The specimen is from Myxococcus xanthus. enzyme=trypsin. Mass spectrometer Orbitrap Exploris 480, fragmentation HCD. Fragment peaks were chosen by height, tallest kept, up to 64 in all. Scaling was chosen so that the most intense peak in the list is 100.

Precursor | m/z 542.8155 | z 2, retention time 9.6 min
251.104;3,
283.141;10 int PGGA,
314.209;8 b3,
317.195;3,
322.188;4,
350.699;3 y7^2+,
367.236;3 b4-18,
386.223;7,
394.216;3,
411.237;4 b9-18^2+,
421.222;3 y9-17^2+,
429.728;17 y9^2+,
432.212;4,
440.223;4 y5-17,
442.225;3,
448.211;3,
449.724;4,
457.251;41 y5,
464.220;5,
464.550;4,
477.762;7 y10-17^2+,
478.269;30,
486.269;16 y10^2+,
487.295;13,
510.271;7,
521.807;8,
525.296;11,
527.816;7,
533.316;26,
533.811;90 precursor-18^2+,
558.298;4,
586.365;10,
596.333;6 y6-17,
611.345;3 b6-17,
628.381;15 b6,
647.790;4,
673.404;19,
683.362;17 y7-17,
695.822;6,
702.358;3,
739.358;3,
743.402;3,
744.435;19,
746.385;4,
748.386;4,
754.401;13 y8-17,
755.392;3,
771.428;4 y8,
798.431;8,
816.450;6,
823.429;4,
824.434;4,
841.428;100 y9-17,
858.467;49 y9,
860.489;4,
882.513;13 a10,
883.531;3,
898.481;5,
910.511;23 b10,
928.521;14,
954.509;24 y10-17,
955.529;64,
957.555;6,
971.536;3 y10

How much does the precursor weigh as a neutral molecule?
1083.616 Da, the result of (m/z minus 1.00728) times 2.

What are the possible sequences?
ILSASRPGGAR
Match probability: 99%
Alternatives: none in contention

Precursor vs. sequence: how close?
+1.4 ppm, based on a calculated m/z of 542.8147.

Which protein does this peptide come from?
TIGR00266 family protein (BHS09_02010, A0AAE6KQA6), residues 237 to 247.

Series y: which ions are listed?
y5, y7, y8, y9 and y10.